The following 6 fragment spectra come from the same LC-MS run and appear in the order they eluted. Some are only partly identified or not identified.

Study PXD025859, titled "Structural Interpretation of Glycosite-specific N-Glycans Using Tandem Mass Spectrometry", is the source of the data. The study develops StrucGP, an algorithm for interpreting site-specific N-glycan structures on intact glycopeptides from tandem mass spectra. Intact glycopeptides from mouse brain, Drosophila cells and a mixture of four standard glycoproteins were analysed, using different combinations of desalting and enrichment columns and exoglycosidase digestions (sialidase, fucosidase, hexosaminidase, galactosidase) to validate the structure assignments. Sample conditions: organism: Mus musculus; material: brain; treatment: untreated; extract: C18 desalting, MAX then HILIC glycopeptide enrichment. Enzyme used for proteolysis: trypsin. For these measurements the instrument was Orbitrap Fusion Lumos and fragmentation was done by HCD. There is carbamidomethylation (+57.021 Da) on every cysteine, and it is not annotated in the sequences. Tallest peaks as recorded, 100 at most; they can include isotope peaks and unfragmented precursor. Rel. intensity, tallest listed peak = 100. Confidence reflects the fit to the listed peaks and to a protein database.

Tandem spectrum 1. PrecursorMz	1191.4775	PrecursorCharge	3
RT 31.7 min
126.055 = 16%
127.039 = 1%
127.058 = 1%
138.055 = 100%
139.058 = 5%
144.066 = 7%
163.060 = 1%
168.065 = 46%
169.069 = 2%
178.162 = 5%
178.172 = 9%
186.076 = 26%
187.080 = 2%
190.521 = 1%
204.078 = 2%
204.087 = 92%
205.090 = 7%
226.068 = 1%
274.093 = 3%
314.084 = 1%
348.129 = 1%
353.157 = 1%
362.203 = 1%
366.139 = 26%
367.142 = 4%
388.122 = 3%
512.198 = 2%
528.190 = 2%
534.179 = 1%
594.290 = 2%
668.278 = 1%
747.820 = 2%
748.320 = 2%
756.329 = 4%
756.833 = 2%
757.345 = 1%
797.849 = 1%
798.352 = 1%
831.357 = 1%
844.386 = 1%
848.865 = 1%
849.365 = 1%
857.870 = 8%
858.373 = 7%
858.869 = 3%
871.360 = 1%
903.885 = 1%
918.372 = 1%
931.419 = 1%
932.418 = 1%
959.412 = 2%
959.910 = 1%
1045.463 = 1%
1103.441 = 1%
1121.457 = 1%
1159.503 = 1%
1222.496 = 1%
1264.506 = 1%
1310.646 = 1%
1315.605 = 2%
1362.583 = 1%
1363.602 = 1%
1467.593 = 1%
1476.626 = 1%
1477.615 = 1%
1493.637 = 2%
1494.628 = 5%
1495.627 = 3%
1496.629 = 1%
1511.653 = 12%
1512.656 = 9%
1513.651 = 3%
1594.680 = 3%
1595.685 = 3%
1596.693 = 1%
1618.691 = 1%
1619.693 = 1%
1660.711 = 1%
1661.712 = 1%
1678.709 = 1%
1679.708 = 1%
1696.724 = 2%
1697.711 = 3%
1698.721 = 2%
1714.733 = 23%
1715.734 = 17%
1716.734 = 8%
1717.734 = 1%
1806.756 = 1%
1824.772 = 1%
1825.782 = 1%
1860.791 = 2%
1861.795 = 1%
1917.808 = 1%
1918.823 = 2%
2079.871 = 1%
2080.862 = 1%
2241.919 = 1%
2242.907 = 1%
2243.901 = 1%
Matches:
- GGTHNNSSYTMNTK, glycosylated (about 2061 Da of glycan, composition uncertain) [high, 90%]
Measured neutral mass: 3571.411 Da
Matched peaks: ox HexNAc fragment (138.055), ox HexNAc (204.087), ox HexNAc-2H2O (168.065), ox HexHexNAc (366.139), ox HexNAc-H2O (186.076), Y1 (1714.733), Y1 isotope (1715.734), Y0 (1511.653), Y0 isotope (1512.656), Y1 2nd isotope (1716.734), Y1²⁺ (857.870), ox HexNAc isotope (205.090), Y1²⁺ isotope (858.373), ox HexNAc fragment (144.066), ox HexNAc fragment isotope (139.058), Y0²⁺ (756.329), ox HexHexNAc isotope (367.142), Y0 2nd isotope (1513.651), Y1²⁺ 2nd isotope (858.869), ox HexNAc-2H2O isotope (169.069), Y0²⁺ isotope (756.833), Y2²⁺ (959.412), ox HexHexNAcFuc (512.198), Y1+Fuc (1860.791), ox Hex2HexNAc (528.190), y(5) (594.290), ox HexNAc-H2O isotope (187.080), Y2 isotope (1918.823), Y1+Fuc isotope (1861.795), y(3) (362.203), y(6) (757.345), Y1 3rd isotope (1717.734), y(9) (1045.463), y(8) (931.419), b(4) (353.157), Y4 (2241.919), Y2 (1917.808), Y2²⁺ isotope (959.910), Y4²⁺ (1121.457), y(8) isotope (932.418), Y4 2nd isotope (2243.901), Y4 isotope (2242.907)

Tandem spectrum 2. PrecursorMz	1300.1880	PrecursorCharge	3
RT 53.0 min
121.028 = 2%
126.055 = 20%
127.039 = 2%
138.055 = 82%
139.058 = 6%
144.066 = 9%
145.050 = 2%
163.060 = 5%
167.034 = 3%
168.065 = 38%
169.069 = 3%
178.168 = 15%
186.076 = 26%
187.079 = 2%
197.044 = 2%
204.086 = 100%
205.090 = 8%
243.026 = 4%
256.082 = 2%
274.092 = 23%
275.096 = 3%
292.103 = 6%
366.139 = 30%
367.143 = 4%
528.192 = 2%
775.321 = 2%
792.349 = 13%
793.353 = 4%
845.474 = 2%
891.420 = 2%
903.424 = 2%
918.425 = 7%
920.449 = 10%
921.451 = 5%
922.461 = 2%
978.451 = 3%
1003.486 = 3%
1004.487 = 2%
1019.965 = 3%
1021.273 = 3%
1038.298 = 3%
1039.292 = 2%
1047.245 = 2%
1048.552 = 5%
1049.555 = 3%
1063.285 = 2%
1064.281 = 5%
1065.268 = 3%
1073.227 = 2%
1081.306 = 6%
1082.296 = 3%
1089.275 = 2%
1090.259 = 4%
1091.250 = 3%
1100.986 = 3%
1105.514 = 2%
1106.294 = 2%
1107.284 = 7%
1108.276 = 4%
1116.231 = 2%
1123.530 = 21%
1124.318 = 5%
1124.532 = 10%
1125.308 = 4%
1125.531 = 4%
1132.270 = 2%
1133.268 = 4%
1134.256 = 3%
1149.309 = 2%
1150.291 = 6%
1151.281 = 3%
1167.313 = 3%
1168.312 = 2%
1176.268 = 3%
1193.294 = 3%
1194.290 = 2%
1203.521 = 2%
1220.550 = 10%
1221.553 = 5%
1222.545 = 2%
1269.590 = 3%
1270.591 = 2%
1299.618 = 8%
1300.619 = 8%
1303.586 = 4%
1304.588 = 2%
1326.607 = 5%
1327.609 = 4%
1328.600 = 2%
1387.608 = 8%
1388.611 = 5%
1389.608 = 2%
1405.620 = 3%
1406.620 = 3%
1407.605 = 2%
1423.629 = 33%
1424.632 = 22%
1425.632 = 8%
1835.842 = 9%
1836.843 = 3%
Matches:
- NQSVPLSCCR, glycosylated (about 2676 Da of glycan, composition uncertain), taking the precursor as the M+2 isotope peak [high, 90%]
Measured neutral mass: 3897.542 Da
Matched peaks: ox HexNAc (204.086), ox HexNAc fragment (138.055), ox HexNAc-2H2O (168.065), Y1 (1423.629), ox HexHexNAc (366.139), ox HexNAc-H2O (186.076), ox NeuAc-H2O (274.092), Y1 isotope (1424.632), y(6) (792.349), Y0 (1220.550), ox HexNAc fragment (144.066), ox HexNAc isotope (205.090), Y1 2nd isotope (1425.632), ox HexNAc fragment isotope (139.058), ox NeuAc (292.103), Y0 isotope (1221.553), ox HexHexNAc isotope (367.143), y(6) isotope (793.353), ox HexNAc-2H2O isotope (169.069), ox NeuAc-H2O isotope (275.096), y(8) (978.451), y(6)-NH3 (775.321), ox HexNAc-H2O isotope (187.079), ox Hex2HexNAc (528.192), y(7) (891.420)

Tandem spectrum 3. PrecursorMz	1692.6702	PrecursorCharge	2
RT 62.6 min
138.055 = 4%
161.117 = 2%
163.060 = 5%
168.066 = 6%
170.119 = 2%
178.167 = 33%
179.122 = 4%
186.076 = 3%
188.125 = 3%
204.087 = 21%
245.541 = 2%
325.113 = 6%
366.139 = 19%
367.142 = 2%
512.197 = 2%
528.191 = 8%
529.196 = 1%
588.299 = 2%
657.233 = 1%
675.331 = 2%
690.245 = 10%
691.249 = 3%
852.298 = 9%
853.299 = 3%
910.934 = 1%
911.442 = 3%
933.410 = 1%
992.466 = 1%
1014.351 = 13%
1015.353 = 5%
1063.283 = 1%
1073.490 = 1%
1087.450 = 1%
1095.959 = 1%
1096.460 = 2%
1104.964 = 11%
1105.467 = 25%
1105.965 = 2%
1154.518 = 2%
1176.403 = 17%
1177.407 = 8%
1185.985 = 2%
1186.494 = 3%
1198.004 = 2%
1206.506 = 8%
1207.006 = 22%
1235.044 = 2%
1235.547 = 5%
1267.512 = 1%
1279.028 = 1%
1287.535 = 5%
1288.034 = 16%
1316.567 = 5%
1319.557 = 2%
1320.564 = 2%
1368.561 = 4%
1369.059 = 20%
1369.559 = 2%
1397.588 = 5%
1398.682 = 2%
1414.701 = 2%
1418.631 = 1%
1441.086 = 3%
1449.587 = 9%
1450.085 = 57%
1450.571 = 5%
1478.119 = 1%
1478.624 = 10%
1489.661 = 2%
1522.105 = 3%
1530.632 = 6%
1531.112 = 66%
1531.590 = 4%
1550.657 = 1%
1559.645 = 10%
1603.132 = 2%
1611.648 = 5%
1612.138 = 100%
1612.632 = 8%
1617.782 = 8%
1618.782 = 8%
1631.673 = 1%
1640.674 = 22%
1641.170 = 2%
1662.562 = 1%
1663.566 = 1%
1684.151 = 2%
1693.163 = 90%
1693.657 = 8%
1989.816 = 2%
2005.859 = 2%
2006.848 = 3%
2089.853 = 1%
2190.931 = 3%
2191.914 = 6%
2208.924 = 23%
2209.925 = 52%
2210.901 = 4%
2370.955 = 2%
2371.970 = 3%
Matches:
- ENGTDAVQEEEESPAEGSK carrying about 1378 Da of N-glycan of unsettled composition [high, 90%]
Measured neutral mass: 3383.326 Da
Matched peaks: Y1 isotope (2209.925), Y1²⁺ isotope (1105.467), Y1 (2208.924), ox HexNAc (204.087), ox HexHexNAc (366.139), Y1²⁺ (1104.964), Y5²⁺ (1449.587), ox Hex2HexNAc (528.191), Y2²⁺ (1206.506), ox HexNAc-2H2O (168.066), Y3²⁺ (1287.535), Y4²⁺ (1368.561), ox HexNAc fragment (138.055), Y0 isotope (2006.848), ox HexNAc-H2O (186.076), Y0 (2005.859), ox HexHexNAc isotope (367.142), y(6) (588.299), y(7) (675.331), y(12) (1319.557), y(12) isotope (1320.564), y(14) (1489.661), Y1²⁺ 2nd isotope (1105.965), ox Hex2HexNAc isotope (529.196), y(9) (933.410), y(13) (1418.631)

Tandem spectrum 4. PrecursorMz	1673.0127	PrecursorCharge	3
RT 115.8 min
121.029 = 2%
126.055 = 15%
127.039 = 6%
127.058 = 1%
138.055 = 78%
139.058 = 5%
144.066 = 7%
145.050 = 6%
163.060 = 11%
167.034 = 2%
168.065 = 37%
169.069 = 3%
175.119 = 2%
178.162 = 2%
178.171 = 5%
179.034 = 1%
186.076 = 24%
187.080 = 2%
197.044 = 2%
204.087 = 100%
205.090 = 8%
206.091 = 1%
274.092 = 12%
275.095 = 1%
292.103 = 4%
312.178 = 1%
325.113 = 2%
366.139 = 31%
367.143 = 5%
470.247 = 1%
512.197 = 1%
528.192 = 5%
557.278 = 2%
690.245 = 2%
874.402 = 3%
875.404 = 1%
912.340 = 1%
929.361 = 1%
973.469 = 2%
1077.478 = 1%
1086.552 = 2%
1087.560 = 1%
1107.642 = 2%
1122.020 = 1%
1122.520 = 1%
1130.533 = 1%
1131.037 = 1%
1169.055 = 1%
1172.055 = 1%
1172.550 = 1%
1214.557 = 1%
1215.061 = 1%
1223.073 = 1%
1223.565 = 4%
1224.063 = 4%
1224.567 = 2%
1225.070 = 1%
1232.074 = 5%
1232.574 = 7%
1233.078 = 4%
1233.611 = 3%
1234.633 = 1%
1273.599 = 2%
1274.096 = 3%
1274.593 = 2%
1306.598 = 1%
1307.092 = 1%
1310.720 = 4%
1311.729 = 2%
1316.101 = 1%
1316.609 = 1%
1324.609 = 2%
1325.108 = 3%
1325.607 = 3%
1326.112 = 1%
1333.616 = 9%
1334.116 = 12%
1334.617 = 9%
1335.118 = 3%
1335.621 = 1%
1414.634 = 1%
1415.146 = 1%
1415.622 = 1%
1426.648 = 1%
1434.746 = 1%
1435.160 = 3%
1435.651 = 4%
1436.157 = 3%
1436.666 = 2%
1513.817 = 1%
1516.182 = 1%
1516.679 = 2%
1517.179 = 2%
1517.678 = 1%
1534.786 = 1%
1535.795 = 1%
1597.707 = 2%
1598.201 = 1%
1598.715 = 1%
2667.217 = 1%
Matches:
- NTDGTYNYTSLFLVNSSAHR with an N-glycan of composition HexNAc6Hex5Fuc1NeuAc2 (+2756.989 Da); the site is not settled [high, 90%]
Measured neutral mass: 5016.016 Da
Matched peaks: ox HexNAc (204.087), ox HexNAc fragment (138.055), ox HexNAc-2H2O (168.065), ox HexHexNAc (366.139), ox HexNAc-H2O (186.076), Y2²⁺ isotope (1334.116), ox NeuAc-H2O (274.092), Y2²⁺ (1333.616), Y2²⁺ 2nd isotope (1334.617), ox HexNAc isotope (205.090), ox HexNAc fragment (144.066), Y1²⁺ isotope (1232.574), ox HexNAc fragment isotope (139.058), ox Hex2HexNAc (528.192), ox HexHexNAc isotope (367.143), Y1²⁺ (1232.074), Y1²⁺ 2nd isotope (1233.078), ox NeuAc (292.103), Y2²⁺ 3rd isotope (1335.118), ox HexNAc-2H2O isotope (169.069), y(1) (175.119), y(5) (557.278), ox HexNAc-H2O isotope (187.080), ox NeuAc-H2O isotope (275.095), y(2) (312.178), ox HexHexNAcFuc (512.197), Y3²⁺ isotope (1415.146), b(8) (929.361), Y3²⁺ (1414.634), ox HexNAc 2nd isotope (206.091)

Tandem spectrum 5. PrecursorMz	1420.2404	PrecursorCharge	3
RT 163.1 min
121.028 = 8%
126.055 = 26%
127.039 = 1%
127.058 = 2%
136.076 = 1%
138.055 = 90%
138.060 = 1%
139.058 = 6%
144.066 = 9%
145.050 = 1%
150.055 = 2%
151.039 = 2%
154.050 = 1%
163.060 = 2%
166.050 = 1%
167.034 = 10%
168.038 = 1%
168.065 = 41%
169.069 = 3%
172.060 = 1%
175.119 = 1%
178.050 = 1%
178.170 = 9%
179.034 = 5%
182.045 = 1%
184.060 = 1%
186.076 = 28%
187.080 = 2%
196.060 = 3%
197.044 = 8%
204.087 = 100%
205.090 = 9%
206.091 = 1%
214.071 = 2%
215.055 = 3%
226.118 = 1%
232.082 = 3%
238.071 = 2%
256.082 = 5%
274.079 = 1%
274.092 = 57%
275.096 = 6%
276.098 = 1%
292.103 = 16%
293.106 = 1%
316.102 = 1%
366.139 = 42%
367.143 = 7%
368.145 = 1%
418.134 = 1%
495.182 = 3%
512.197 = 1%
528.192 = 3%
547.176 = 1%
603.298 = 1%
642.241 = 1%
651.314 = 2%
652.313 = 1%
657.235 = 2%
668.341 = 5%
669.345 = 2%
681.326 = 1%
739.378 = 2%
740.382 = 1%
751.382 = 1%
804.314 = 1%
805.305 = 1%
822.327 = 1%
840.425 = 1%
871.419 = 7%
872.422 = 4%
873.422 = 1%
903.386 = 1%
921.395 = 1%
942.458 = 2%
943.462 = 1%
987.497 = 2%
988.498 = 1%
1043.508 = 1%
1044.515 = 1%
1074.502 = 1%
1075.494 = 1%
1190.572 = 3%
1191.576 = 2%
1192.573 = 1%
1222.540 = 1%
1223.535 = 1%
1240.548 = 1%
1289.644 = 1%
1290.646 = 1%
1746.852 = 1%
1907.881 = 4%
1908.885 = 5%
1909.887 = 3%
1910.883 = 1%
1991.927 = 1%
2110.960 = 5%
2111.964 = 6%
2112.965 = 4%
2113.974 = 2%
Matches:
- SLDNDNYVFTAPYFN(+2350.83)K [high, 90%]
Chemical formula: C178H268N26O93
Explained intensity: 77%
Measured neutral mass: 4257.699 Da
Matched peaks: ox HexNAc (204.087), ox HexNAc fragment (138.055), ox NeuAc-H2O (274.092), ox HexHexNAc (366.139), ox HexNAc-2H2O (168.065), ox HexNAc-H2O (186.076), ox NeuAc (292.103), ox HexNAc isotope (205.090), ox HexNAc fragment (144.066), ox HexHexNAc isotope (367.143), ox HexNAc fragment isotope (139.058), ox NeuAc-H2O isotope (275.096), Y1 isotope (2111.964), Y1 (2110.960), y(5) (668.341), Y0 isotope (1908.885), Y1 2nd isotope (2112.965), Y0 (1907.881), ox HexNAc-2H2O isotope (169.069), ox Hex2HexNAc (528.192), Y0 2nd isotope (1909.887), ox HexNAc-H2O isotope (187.080), y(8) (987.497), ox HexHexNAcNeuAc (657.235), y(5)-NH3 (651.314), Y1 3rd isotope (2113.974), y(5) isotope (669.345), y(6) (739.378), y(8) isotope (988.498), ox NeuAc isotope (293.106), ox HexHexNAcFuc (512.197), ox NeuAc-H2O 2nd isotope (276.098), b(7)-NH3 (805.305), b(7) (822.327), ox HexHexNAc 2nd isotope (368.145), b(11)-H2O isotope (1223.535), b(11)-H2O (1222.540), immonium Y (136.076), y(7) (840.425), b(8) (921.395), Y0 3rd isotope (1910.883), y(5)-NH3 isotope (652.313), y(6) isotope (740.382), ox HexNAc 2nd isotope (206.091)

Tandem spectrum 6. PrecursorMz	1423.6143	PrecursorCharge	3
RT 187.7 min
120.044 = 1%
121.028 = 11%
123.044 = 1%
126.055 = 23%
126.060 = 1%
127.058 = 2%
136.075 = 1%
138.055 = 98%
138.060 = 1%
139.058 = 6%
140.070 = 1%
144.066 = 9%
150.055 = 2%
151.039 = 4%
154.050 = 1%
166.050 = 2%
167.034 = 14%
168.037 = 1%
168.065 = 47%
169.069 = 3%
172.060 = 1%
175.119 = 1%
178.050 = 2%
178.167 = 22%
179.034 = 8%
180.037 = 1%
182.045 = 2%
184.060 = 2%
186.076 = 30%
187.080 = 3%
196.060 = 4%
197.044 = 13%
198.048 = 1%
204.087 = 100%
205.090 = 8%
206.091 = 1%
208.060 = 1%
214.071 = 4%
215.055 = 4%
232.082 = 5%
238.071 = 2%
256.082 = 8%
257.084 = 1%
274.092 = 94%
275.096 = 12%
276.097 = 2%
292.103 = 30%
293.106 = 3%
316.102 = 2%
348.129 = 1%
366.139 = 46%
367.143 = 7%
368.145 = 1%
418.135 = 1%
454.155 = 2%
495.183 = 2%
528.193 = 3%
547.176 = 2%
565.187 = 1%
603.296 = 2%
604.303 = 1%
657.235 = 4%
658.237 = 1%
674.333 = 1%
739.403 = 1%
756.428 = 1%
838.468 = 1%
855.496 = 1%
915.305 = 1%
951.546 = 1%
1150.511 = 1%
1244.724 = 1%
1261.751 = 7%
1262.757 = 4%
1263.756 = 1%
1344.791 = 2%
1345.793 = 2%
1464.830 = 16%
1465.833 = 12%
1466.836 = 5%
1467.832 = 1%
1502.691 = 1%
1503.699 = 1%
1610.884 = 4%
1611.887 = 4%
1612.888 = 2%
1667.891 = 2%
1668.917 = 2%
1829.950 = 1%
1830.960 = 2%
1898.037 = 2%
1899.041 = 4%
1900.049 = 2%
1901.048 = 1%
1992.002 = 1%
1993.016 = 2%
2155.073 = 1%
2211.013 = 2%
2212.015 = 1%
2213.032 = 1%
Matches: unassigned
Measured neutral mass: 4267.821 Da